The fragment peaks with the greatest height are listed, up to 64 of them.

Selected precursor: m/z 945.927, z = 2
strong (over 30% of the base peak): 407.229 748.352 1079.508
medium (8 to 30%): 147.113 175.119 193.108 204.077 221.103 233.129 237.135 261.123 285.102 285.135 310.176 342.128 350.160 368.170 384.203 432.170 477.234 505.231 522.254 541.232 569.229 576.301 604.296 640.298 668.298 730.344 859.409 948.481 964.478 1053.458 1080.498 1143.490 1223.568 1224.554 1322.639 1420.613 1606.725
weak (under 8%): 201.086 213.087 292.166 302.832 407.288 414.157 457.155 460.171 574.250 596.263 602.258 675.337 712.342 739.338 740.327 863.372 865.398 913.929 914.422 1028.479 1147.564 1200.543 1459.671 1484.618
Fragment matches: 147.113 y1+ +K, 310.176 y2+ +Y, 407.229 y3+ +P, 522.254 y4+ +D, 748.352 y6+ +PE, 863.372 y7+ +D, 1223.568 y10+ +AW(kyn)V, 1322.639 y11+ +V, 1459.671 y12+ +H, 730.344 y12++, 285.102 b2+ +HM(ox), 432.170 b3+ +F, 569.229 b4+ +H, 668.298 b5+ +V, 739.338 b6+ +A, 1028.479 b8+ +W(kyn)V, 1143.490 b9+ +D, 1484.618 b12+ +PED, 292.166 y2-H2O+, 505.231 y4-NH3+, 221.103 b2-CH4SO+, 368.170 b3-CH4SO+, 414.157 b3-H2O+, 604.296 b5-CH4SO+, 675.337 b6-CH4SO+, 964.478 b8-CH4SO+, 1079.508 b9-CH4SO+, 541.232 a4+, 640.298 a5+, 913.929 precursor-CH4SO++, 213.087 DP internal, 233.129 PY-CO internal, 237.135 HV internal, 261.123 PY internal, 285.135 FH internal, 342.128 DPE internal, 384.203 FHV internal, 457.155 DPED internal
Proposed peptide: HM(ox)FHVAW(kyn)VDPEDPYK (prob. 85%)
Mods: oxidation on M2 and oxidation to kynurenine on W7 | Elemental formula: C87H119N21O25S | Explained intensity: 74% | Bonds covered: 11 of 14 | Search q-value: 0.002 | Protein: Acetyl-CoA carboxylase 1 (ACACA, Q13085)

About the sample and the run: The sample originates from Homo sapiens. Digestion was done with trypsin. MS/MS on Q Exactive HF, fragmentation by HCD.